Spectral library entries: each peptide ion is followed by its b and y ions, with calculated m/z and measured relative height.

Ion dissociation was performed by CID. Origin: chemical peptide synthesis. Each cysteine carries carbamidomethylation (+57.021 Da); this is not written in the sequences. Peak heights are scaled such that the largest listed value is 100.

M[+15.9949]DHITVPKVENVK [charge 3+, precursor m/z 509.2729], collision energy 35
147.11[1] y1+
200.57[1] b3++
245.14[1] y4++
246.18[2] y2+
257.11[1] b4++
263.07[4] b2+
294.67[3] y5++
307.63[2] b5++
357.17[1] b6++
358.72[3] y6++
360.22[5] y3+
400.13[5] b3+
405.69[1] b7++
407.25[100] y7++
456.78[4] y8++
469.74[2] b8++
489.27[14] y4+
507.30[1] y9++
513.21[3] b4+
519.28[3] b9++
563.85[20] y10++
583.80[2] b10++
588.34[47] y5+
614.26[10] b5+
632.37[27] y11++
640.82[3] b11++
689.89[14] y12++
690.35[14] b12++
713.33[39] b6+
716.43[11] y6+
810.38[1] b7+
813.48[20] y7+
912.55[1] y8+
938.48[1] b8+
1013.60[4] y9+
1037.54[1] b9+
1126.68[1] y10+
1166.59[1] b10+
1263.74[1] y11+

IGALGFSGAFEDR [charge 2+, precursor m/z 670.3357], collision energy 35
242.15[12] b3+
290.15[5] y2+
355.23[7] b4+
391.18[1] y7++
412.26[5] b5+
419.19[7] y3+
493.22[1] y9++
549.76[12] y10++
559.32[17] b6+
566.26[17] y4+
585.28[10] y11++
613.79[6] y12++
637.29[9] y5+
646.36[6] b7+
694.32[42] y6+
703.38[2] b8+
774.41[5] b9+
781.35[72] y7+
921.48[4] b10+
928.42[39] y8+
985.44[100] y9+
1050.53[4] b11+
1098.52[12] y10+
1165.55[3] b12+
1169.56[2] y11+
1226.58[3] y12+

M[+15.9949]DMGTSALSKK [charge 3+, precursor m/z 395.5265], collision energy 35
138.11[1] y2++
147.11[12] y1+
238.17[25] y4++
263.07[20] b2+
273.68[23] y5++
275.21[6] y2+
317.20[32] y6++
362.24[94] y3+
367.72[57] y7++
396.23[1] y8++
451.13[6] b4+
461.75[100] y9++
475.32[63] y4+
519.27[74] y10++
546.36[18] y5+
552.18[6] b5+
633.39[11] y6+
639.21[8] b6+
710.25[10] b7+
734.44[2] y7+
791.46[2] y8+
823.33[1] b8+
910.36[2] b9+